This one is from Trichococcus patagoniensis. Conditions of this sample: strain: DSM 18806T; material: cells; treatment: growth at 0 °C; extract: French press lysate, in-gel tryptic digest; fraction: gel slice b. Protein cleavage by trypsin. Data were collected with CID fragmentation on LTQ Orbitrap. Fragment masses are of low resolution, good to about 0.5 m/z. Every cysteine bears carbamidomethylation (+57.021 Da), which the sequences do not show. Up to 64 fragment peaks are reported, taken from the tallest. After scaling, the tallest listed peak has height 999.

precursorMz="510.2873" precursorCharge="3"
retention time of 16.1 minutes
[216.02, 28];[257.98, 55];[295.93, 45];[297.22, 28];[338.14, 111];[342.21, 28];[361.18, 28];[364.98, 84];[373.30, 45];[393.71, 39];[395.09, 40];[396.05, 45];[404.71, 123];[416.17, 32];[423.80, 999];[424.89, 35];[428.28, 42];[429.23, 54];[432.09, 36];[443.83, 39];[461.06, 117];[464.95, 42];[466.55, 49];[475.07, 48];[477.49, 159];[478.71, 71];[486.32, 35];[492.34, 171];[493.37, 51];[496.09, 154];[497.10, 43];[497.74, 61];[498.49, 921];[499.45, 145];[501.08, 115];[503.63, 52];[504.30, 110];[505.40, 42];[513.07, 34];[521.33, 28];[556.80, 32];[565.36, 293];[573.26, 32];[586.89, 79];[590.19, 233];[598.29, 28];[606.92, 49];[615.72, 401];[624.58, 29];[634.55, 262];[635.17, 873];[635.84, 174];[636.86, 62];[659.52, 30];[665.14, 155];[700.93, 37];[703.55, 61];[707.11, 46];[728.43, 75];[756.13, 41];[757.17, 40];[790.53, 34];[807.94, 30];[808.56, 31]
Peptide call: QAVTNPNTISSIKR
Estimated probability: 99%
Modified residues: none | Elemental formula: C64H113N21O22 | Explained intensity: 18% | Cleavages seen: 5 of 13 | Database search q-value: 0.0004 | Species: Trichococcus patagoniensis | Measured neutral mass: 1527.840 Da | Order not fixed by the main ion series: Q1-A2, N5-T8, S10-R14
Matched peaks: b8-18^2 at 404.71, precursor-18^3 at 504.30, y10^2 at 565.36, y5 at 590.19, y11^2 at 615.72, y12^2 at 665.14, y6 at 703.55